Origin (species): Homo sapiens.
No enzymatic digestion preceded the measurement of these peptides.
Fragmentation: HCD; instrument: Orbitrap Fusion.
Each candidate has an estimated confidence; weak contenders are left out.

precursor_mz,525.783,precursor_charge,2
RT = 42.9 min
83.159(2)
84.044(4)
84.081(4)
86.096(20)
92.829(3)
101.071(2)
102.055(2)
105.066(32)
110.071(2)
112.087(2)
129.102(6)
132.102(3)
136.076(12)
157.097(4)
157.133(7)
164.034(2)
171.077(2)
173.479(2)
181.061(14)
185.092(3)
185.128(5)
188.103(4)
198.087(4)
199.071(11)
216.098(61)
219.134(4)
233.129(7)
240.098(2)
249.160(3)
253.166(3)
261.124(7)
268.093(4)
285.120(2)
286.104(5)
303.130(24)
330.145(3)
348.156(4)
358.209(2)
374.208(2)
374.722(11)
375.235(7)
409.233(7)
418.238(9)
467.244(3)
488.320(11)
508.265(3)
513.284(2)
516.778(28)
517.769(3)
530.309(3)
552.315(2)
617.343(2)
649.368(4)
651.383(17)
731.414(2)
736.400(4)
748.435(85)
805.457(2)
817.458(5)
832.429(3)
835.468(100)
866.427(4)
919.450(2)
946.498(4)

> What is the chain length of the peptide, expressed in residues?
Its length is 9 residues.

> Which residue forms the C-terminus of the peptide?
V (valine).

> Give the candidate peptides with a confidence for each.
  SQSPYLRTV - secure

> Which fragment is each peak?
y(7) = 835.468 | y(6) = 748.435 | b(2) = 216.098 | prec-H2O++ = 516.778 | b(3) = 303.130 | imm. L/I = 86.096 | y(5) = 651.383 | imm. Y = 136.076 | y(6)++ = 374.722 | y(4) = 488.320 | b(2)-NH3 = 199.071 | y(7)++ = 418.238 | internal PY = 261.124 | internal PY-CO = 233.129 | y(3) = 375.235 | y(7)-H2O++ = 409.233 | y(7)-H2O = 817.458 | b(3)-NH3 = 286.104 | y(2) = 219.134 | internal SPY = 348.156 | y(8)-NH3 = 946.498 | imm. Q-NH3 = 84.044 | b(2)-H2O = 198.087 | internal SP-CO = 157.097 | a(2) = 188.103 | internal SP = 185.092 | internal SPY-H2O = 330.145 | internal PYLR = 530.309 | b(8)++ = 467.244 | b(7) = 832.429 | y(3)-NH3 = 358.209 | b(3)-H2O = 285.120 | imm. R-NH3 = 112.087 | y(6)-NH3 = 731.414 | imm. Q = 101.071 | internal PYL = 374.208

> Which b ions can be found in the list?
b2, b3, b7 and b8.